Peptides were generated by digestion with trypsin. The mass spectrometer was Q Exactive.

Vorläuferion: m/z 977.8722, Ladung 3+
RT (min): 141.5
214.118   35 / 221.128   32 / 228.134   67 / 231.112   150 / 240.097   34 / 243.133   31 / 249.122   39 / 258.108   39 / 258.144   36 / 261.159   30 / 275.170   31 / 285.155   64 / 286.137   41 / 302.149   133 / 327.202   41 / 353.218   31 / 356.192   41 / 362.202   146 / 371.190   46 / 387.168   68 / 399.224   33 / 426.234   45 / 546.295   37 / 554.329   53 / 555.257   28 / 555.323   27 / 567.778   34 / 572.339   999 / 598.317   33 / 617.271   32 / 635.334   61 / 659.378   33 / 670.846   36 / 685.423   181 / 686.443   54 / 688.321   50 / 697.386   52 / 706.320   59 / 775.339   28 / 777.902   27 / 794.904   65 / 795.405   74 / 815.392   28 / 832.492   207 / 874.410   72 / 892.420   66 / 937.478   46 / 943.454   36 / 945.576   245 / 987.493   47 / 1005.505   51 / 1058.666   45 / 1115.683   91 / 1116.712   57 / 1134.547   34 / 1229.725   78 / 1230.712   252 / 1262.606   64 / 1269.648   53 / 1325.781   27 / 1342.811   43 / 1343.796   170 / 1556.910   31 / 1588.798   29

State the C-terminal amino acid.
Lysine (K).

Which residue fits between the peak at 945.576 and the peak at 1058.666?
It works out to 113.090, which fits leucine or isoleucine (L/I) (residue mass 113.084).

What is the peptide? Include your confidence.
* FTAPSMASVLEQLNVIN(deam)GILFIPLSQK [90%]
* FTAPSMASVLEQLNVINGILFIPLSQK picked at isotope +1 [5%]
Either deamidation, or the instrument picked a heavier isotope.

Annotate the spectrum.
572.339	y5+
1230.712	y11+
945.576	y8+
832.492	y7+
685.423	y6+
1343.796	y12+
231.112	b2-H2O+
362.202	y3+
302.149	b3-H2O+
1115.683	y10+
874.410	b9-H2O+
387.168	int. APSM
228.134	int. LN
892.420	b9+
1262.606	b12+
706.320	b7+
554.329	y5-H2O+
1005.505	b10+
987.493	b10-H2O+
371.190	int. LEQ
1058.666	y9+
426.234	int. PLSQ
327.202	int. LNV
356.192	int. QLN
286.137	int. IN(deam)G
249.122	b2+
258.108	int. EQ
258.144	y2-NH3+
214.118	int. NV
240.097	int. EQ-H2O
1134.547	b11+
399.224	int. IN(deam)GI
221.128	a2+
617.271	b6-H2O+
1556.910	y14+
275.170	y2+
243.133	int. LE
261.159	int. LF
1588.798	b15+
775.339	b8-H2O+
1325.781	y12-H2O+

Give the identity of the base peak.
The peak at m/z 572.339 is assigned to y5+, which represents the last 5 residues (PLSQK), charge 1+.

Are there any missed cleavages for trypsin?
The peptide contains none.

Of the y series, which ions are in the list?
y2, y3, y5, y6, y7, y8, y9, y10, y11, y12 and y14.

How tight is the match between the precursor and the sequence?
Theoretical m/z 977.8682; mass error +4.1 ppm.